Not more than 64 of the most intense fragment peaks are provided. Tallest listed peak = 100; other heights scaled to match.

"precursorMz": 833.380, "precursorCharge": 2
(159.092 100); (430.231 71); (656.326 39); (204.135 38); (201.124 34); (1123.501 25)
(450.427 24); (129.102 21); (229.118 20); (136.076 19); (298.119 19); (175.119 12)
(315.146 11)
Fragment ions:
- 204.14: y2
- 430.23: y4
- 656.33: y6
- 1123.50: y10
- 229.12: b2
- 129.10: y1-18
- 201.12: a2
- 315.15: int. WQ
- 159.09: W immonium
Putative peptide: VEWQSNEHPEPEGK
Assignment confidence: fairly confident, 90%
PTMs: none
Cleavages seen: 5 of 13
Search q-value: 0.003
Protein: Immunoglobulin heavy constant mu (IGHM, H9GZQ9)
Protein's organism: Equus caballus
Cleavage: one end was not made by the enzyme

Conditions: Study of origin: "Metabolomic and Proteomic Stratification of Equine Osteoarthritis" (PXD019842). This one is from Equus caballus. Synovial fluid treated with hyaluronidase and filtered; native or ProteoMiner-depleted; trypsin (plus Lys-C for depleted) digestion; nanoLC Q Exactive, 60, 90 or 120 min gradients. Digestion: trypsin. MS instrument: Q Exactive.